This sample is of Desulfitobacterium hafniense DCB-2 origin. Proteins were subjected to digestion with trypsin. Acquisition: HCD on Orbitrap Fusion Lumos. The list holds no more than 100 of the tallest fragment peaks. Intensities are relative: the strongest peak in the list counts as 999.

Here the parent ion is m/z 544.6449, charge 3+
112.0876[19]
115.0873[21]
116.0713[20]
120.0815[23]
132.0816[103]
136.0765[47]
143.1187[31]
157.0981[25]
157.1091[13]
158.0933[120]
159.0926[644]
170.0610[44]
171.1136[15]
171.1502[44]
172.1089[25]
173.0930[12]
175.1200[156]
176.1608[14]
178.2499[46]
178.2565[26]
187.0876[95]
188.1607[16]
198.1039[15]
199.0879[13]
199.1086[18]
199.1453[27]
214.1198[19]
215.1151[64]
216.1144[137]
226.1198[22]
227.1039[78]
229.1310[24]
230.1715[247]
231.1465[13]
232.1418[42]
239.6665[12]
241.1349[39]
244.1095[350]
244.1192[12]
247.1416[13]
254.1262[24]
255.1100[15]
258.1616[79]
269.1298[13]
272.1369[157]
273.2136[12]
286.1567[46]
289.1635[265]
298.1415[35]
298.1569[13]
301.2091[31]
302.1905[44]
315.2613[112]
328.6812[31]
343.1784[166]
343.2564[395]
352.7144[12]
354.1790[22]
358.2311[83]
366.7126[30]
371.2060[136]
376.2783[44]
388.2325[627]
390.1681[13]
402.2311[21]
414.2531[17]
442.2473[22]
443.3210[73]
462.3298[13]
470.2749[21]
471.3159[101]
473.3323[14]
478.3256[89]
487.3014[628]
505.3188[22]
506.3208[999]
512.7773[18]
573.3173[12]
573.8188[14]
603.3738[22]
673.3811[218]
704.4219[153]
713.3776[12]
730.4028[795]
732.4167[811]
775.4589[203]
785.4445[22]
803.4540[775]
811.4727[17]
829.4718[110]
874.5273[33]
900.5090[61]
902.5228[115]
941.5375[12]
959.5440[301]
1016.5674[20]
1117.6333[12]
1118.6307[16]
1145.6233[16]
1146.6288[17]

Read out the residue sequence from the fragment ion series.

The 3+ precursor at m/z 544.6449 corresponds to a neutral mass of 1630.913 Da.

The y-ion series, read from the C-terminus, with a start of 19.018 (water plus a proton):
y1 175.1200: +156.1022 = R
y2 232.1418: +57.0218 = G
y3 289.1635: +57.0217 = G
y4 388.2325: +99.0690 = V
y5 487.3014: +99.0689 = V
y6 673.3811: +186.0797 = W
y7 730.4028: +57.0217 = G
y8 829.4718: +99.0690 = V
y9 900.5090: +71.0372 = A
Delta (MH+ - last y): 731.41 = residues not identified by this step

b series | from N-terminus | start H+ (1.007):
b1 343.2564: +342.2491 = L/I with the terminal +229.16
b2 506.3208: +163.0644 = Y
b3 603.3738: +97.0530 = P
b4 732.4167: +129.0429 = E
b5 803.4540: +71.0373 = A
b6 902.5228: +99.0688 = V
b7 959.5440: +57.0212 = G
b8 1145.6233: +186.0793 = W

The sequence assigned to this spectrum is [TMT6plex]-LYPEAVGWVVGGR, and its computed mass is 1630.903 Da. These steps cannot tell L from I.

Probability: 99%
Assignments:
112.0876,immonium R-NH3
136.0765,immonium Y
143.1187,internal AV-CO
157.0981,internal VG
157.1091,y1-H2O
158.0933,y1-NH3
159.0926,immonium W
171.1136,internal AV
171.1502,internal VV-CO
175.1200,y1
199.1086,internal PE-CO
199.1453,internal VV
214.1198,internal VGG
215.1151,y2-NH3
216.1144,internal GW-CO
227.1039,internal PE
230.1715,whole tag
232.1418,y2
244.1095,internal GW
258.1616,internal WV-CO
272.1369,y3-NH3
286.1567,internal WV
289.1635,y3
298.1415,internal PEA
315.2613,a1
328.6812,y6-NH3++
343.1784,internal VGW
343.2564,b1
371.2060,y4-NH3
388.2325,y4
390.1681,internal YPE
442.2473,y9-NH3++
470.2749,y5-NH3
478.3256,a2
487.3014,y5
506.3208,b2
603.3738,b3
673.3811,y6
704.4219,a4
713.3776,y7-NH3
730.4028,y7
732.4167,b4
775.4589,a5
785.4445,b5-H2O
803.4540,b5
829.4718,y8
874.5273,a6
900.5090,y9
902.5228,b6
941.5375,b7-H2O
959.5440,b7
1117.6333,a8
1118.6307,a8 isotope
1145.6233,b8
1146.6288,b8 isotope